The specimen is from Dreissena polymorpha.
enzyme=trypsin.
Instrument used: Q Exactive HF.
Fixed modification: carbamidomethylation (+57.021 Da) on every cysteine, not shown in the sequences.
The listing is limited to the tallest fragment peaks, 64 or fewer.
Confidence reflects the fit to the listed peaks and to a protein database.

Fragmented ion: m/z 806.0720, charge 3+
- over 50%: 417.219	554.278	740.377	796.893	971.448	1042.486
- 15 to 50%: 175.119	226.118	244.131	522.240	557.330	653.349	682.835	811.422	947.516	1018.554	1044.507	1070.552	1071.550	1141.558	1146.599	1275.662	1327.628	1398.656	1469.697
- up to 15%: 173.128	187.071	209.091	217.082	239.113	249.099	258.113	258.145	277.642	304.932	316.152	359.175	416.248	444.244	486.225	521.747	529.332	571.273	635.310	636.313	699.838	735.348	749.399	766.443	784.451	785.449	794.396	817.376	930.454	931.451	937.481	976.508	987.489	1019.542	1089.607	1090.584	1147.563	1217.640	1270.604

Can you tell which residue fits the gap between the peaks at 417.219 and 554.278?
Between the peaks lies a gap of 137.059, matching histidine (H), for which the residue mass is 137.059.

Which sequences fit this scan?
1. KDTVIGGLYAAGEVACASVHGANR (confidence 99%)

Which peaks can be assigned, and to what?
175.119: y1 +R
417.219: y4 +GAN
554.278: y5 +H
277.642: y5 2+
653.349: y6 +V
740.377: y7 +S
811.422: y8 +A
971.448: y9 +C
486.225: y9 2+
1042.486: y10 +A
521.747: y10 2+
1141.558: y11 +V
571.273: y11 2+
1270.604: y12 +E
1327.628: y13 +G
1398.656: y14 +A
699.838: y14 2+
1469.697: y15 +A
735.348: y15 2+
930.454: y19 2+
244.131: b2 +KD
444.244: b4 +TV
557.330: b5 +I
784.451: b8 +GGL
947.516: b9 +Y
1018.554: b10 +A
1089.607: b11 +A
1146.599: b12 +G
1275.662: b13 +E
636.313: y6-NH3
794.396: y8-NH3
226.118: b2-H2O
766.443: b8-H2O
416.248: a4
529.332: a5
187.071: internal-GE
217.082: internal-DT
258.145: internal-ASV
316.152: internal-DTV

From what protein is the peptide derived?
succinate dehydrogenase (DPMN_021450, A0A9D4NM66), residues 21 to 44.

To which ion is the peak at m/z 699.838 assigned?
m/z 699.838 represents y14 2+, namely the last 14 residues (AGEVACASVHGANR), charge 2+.

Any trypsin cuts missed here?
Yes: after K1 (1 in all).

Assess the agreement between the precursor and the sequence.
Expected m/z 806.0728; deviation -1.0 ppm.